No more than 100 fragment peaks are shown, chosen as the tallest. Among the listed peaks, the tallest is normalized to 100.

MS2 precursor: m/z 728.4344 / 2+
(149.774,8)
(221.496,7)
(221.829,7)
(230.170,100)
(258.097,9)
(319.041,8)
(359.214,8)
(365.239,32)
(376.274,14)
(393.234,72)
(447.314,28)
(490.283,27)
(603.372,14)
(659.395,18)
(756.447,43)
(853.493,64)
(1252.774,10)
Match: (tmt)-YPIPPPDAK(tmt) (almost certain)
PTMs: a TMT 6/10/11-plex tag on the N-terminus and a TMT 6/10/11-plex tag on K9
Chemical formula: C64[13C]8H112N12[15N]2O17
Mass error: +0.2 ppm
Explained intensity: 88%
Measured neutral mass: 1454.854 Da
Peak assignments: intact tag = 230.170, a1+ = 365.239, y1+ = 376.274, b1+ = 393.234, y2+ = 447.314, b2+ = 490.283, b3+ = 603.372, y4+ = 659.395, y5+ = 756.447, y6+ = 853.493

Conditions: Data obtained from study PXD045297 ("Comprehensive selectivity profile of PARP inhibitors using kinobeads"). Taxonomy: Homo sapiens. The sample: material: lysate mix of HEK293, K-562, HepG2 cells and placenta; method: kinobeads pull-down, TMT labelled. The protease here was trypsin.